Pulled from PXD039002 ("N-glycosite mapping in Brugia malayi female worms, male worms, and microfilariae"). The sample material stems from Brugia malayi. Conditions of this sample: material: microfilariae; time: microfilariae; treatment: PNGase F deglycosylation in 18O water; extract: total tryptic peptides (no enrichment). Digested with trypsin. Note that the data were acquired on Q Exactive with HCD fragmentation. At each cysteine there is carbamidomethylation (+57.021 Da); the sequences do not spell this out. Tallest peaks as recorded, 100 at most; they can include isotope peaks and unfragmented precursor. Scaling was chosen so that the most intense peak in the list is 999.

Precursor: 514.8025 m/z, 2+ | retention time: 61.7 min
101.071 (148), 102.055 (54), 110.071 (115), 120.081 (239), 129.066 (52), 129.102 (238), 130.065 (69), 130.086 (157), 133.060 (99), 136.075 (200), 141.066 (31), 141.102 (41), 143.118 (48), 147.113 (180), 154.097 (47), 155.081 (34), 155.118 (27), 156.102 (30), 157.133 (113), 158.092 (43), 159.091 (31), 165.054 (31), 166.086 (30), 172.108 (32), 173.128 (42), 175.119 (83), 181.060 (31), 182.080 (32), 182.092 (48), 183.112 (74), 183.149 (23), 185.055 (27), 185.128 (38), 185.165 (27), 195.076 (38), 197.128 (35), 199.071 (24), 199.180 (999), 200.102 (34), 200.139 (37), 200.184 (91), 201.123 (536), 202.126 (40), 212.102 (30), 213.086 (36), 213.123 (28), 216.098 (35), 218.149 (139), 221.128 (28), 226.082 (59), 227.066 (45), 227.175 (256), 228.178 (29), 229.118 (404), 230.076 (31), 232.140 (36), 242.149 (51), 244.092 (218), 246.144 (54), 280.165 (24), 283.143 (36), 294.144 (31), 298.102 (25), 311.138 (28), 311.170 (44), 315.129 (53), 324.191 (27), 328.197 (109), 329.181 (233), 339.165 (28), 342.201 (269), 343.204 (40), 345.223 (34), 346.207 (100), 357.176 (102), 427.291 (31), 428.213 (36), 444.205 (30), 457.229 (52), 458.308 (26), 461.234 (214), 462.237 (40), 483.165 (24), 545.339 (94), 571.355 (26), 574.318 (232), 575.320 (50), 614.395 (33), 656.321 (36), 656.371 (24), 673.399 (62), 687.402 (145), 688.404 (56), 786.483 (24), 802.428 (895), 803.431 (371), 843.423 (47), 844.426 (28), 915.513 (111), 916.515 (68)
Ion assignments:
101.07	immonium Q
129.10	y1-H2O
130.09	y1-NH3
147.11	y1
172.11	internal QA-CO
199.18	a2
200.10	internal QA
200.14	y2-H2O
200.18	a2 M+1
201.12	y2-NH3
202.13	y2-NH3 M+1
216.10	internal DQ-CO
218.15	y2
227.18	b2
228.18	b2 M+1
229.12	internal ID
244.09	internal DQ
315.13	internal DQA
324.19	b3-H2O
328.20	y3-H2O
329.18	y3-NH3
342.20	b3
343.20	b3 M+1
346.21	y3
357.18	internal IDQ
428.21	internal IDQA
444.21	y4-NH3
457.23	internal DIID
461.23	y4
462.24	y4 M+1
574.32	y5
575.32	y5 M+1
687.40	y6
688.40	y6 M+1
802.43	y7
803.43	y7 M+1
915.51	y8
916.52	y8 M+1
Leading candidate: IIDIIDQAK (0.99)
Molecular formula: C46H81N11O15
Calculated monoisotopic mass: 1027.5914 Da
Explained intensity: 70%
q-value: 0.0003
Species: Brugia malayi